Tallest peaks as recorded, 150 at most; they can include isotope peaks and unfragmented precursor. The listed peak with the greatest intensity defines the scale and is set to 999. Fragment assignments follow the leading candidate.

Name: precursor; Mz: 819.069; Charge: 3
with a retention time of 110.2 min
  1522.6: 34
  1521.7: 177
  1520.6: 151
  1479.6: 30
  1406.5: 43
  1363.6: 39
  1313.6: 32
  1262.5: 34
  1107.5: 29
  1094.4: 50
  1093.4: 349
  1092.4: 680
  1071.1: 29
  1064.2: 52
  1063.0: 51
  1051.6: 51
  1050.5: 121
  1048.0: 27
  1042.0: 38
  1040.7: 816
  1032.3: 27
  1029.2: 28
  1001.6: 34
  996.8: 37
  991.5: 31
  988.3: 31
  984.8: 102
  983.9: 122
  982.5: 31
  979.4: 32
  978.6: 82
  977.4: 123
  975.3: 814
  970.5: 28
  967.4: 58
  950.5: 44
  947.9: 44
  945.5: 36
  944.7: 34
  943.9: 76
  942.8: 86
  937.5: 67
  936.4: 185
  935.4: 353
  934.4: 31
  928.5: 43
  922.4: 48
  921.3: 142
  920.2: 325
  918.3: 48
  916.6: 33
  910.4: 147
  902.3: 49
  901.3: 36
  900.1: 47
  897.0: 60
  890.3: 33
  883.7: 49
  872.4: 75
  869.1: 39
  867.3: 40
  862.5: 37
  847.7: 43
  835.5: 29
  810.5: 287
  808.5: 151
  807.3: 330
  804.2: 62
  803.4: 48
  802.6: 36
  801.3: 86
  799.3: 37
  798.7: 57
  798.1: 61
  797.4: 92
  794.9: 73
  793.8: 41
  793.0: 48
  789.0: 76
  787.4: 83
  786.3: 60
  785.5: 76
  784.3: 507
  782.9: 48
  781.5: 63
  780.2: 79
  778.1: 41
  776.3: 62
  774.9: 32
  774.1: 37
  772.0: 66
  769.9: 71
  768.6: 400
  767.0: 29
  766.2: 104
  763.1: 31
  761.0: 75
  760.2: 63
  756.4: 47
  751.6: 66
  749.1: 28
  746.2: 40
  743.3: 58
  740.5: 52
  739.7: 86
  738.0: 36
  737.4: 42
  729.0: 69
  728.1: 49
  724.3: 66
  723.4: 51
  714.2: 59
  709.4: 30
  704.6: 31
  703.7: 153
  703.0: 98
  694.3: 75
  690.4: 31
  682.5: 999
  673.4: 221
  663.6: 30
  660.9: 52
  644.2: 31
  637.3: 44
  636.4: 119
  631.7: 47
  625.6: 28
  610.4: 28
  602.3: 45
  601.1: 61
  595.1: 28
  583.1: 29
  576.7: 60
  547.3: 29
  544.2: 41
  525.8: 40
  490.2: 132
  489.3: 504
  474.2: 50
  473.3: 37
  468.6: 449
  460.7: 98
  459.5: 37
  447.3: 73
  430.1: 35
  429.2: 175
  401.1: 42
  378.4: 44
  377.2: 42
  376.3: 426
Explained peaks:
376.3,y1
489.3,y2
636.4,y3
723.4,y4
935.4,y6
1050.5,y7
1363.6,y10
682.5,y10^2
739.7,y11^2
768.6,y12^2
474.2,b2
807.3,b5
460.7,b6^2
977.4,b7
1092.4,b8
703.7,b11^2
1520.6,b12
910.4,b15^2
983.9,b16^2
1040.7,b17^2
673.4,y10-H2O^2
377.2,y1+i
490.2,y2+i
637.3,y3+i
936.4,y6+i
978.6,b7+i
1051.6,y7+i
1093.4,b8+i
1521.7,b12+i
Call: [+229.1629]-DEDAFLGDPDTDPDSFLK[+229.1629] (firm, 99%)
Chemical formula: C103[13C]8H165N21[15N]2O39; Calculated mass: 2454.1844 Da; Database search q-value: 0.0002

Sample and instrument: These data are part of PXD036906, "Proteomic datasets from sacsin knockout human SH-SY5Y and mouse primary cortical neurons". The sample was prepared from Mus musculus. The protease used was trypsin. Tandem mass spectra were obtained by CID. The fragment scans are low resolution (about ±0.5 m/z).